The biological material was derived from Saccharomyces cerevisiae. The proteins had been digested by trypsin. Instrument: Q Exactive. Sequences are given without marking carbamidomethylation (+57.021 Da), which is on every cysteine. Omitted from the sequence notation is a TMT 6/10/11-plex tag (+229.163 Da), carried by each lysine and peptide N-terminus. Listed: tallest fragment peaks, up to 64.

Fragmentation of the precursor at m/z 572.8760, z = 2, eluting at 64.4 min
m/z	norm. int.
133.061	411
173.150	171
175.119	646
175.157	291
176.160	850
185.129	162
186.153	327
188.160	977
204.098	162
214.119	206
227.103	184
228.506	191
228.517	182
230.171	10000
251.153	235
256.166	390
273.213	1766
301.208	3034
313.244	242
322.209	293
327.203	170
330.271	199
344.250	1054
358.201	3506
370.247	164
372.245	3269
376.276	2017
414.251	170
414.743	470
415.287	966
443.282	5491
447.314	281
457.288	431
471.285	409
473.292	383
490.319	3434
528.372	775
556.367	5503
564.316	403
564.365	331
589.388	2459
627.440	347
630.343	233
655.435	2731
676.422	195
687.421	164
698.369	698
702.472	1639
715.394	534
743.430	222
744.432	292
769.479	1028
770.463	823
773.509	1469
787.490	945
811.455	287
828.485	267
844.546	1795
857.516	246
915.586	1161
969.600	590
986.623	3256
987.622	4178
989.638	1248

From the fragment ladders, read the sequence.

The precursor is at m/z 572.8760, its charge is 2+, and its neutral mass is 1143.737 Da.

y series, reading in from the C-terminus, initial value water plus a proton (19.018):
y1 376.276: +357.258 = K(+229.16)
y2 490.319: +114.043 = N
y3 589.388: +99.069 = V
y4 702.472: +113.084 = L/I
y5 773.509: +71.037 = A
y6 844.546: +71.037 = A
The whole peptide (MH+) lies 300.20 above the last y ion, matching A with the terminal +229.16

Reading the b ions from the N-terminus, with a proton (1.007) as the start:
b1 301.208: +300.201 = A with the terminal +229.16
b2 372.245: +71.037 = A
b3 443.282: +71.037 = A
b4 556.367: +113.085 = L/I
b5 655.435: +99.068 = V
b6 769.479: +114.044 = N
The gap from the last b ion to the whole peptide (MH+, less water) is 357.26, which corresponds to K(+229.16)

Match: AAALVNK, calculated mass 1143.738 Da. The mass differences alone cannot distinguish L from I.

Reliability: confident
Labelled peaks: 185.13: int. AL, 214.12: int. VN, 230.17: intact tag, 256.17: int. AAL, 273.21: a1, 301.21: b1, 327.20: int. LVN, 344.25: a2, 372.25: b2, 376.28: y1, 415.29: a3, 443.28: b3, 473.29: y2-NH3, 490.32: y2, 528.37: a4, 556.37: b4, 564.37: precursor-NH3(2+), 589.39: y3, 627.44: a5, 655.44: b5, 702.47: y4, 769.48: b6, 773.51: y5, 844.55: y6